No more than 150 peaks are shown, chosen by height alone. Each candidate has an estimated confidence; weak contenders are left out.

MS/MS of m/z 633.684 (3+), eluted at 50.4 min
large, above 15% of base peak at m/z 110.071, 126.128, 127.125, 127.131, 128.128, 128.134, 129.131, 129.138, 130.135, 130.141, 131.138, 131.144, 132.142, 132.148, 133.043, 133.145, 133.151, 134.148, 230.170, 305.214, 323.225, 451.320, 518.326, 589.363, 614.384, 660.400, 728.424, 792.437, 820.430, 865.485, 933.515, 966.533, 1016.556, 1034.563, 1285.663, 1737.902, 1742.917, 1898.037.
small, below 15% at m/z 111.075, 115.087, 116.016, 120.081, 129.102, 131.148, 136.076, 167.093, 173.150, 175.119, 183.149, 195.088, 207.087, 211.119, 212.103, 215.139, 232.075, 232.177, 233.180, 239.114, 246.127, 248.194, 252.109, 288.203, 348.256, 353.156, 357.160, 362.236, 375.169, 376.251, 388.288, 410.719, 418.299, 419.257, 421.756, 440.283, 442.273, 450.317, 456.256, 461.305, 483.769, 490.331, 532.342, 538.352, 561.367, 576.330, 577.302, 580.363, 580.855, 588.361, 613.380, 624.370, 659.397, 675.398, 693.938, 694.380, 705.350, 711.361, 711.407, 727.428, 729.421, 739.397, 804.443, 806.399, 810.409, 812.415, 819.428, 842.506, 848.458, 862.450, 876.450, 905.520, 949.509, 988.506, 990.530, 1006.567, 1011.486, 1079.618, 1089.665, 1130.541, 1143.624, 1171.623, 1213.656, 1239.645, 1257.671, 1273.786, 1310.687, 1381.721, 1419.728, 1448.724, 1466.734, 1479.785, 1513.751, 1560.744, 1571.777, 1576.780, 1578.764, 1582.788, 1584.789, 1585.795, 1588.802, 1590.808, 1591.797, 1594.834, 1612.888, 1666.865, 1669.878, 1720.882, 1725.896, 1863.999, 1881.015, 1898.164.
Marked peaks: 451.32 is y(1) +K(tmtpro); 614.38 is y(2) +Y; 728.42 is y(3) +N; 865.49 is y(4) +H; 966.53 is y(5) +T; 483.77 is y(5)++; 1079.62 is y(6) +I; 1239.65 is y(7) +C(cam); 1310.69 is y(8) +A; 1381.72 is y(9) +A; 362.24 is b(1) +(tmtpro)-G; 419.26 is b(2) +G; 518.33 is b(3) +V; 589.36 is b(4) +A; 660.40 is b(5) +A; 820.43 is b(6) +C(cam); 933.52 is b(7) +I; 1034.56 is b(8) +T; 1171.62 is b(9) +H; 1285.66 is b(10) +N; 1448.72 is b(11) +Y; 848.46 is y(4)-NH3; 949.51 is y(5)-NH3; 1016.56 is b(8)-H2O; 490.33 is a(3); 561.37 is a(4); 792.44 is a(6); 905.52 is a(7); 1006.57 is a(8); 1143.62 is a(9); 1257.67 is a(10); 211.12 is int. TH-CO; 215.14 is int. IT; 232.08 is int. AC(cam); 239.11 is int. TH; 252.11 is int. HN; 353.16 is int. THN; 357.16 is int. C(cam)IT-H2O; 375.17 is int. C(cam)IT; 110.07 is imm. H; 133.04 is imm. C(cam); 136.08 is imm. Y; 305.21 is tag ion; 126.13 is tag reporter; 127.13 is tag reporter; 127.13 is tag reporter; 128.13 is tag reporter; 128.13 is tag reporter; 129.13 is tag reporter; 129.14 is tag reporter; 130.14 is tag reporter; 130.14 is tag reporter; 131.14 is tag reporter; 131.14 is tag reporter; 131.15 is tag reporter; 132.14 is tag reporter; 132.15 is tag reporter; 133.15 is tag reporter; 133.15 is tag reporter; 134.15 is tag reporter; 111.08 is imm. H isotope; 729.42 is y(3) isotope
Best candidate: (tmtpro)-GGVAAC(cam)ITHNYK(tmtpro) - 99%
Modifications: a TMTpro tag on the N-terminus, carbamidomethylation on C6 and a TMTpro tag on K12; Monoisotopic mass: 1898.0329 Da; Intensity explained: 83%; Bonds covered: 11 of 11; From protein: Sacsin (Sacs, D4A1D3); Species: Rattus norvegicus; Observed mass: 1898.030 Da

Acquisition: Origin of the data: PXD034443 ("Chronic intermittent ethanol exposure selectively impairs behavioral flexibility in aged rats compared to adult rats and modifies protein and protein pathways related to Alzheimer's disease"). The sample was sourced from Rattus norvegicus. The sample: material: hippocampus; time: young adult (8 weeks old at start); tmt mix: ethanol gavage and water gavage rats; fraction: 9. Protein cleavage by trypsin. The experiment used Q Exactive HF as its mass spectrometer.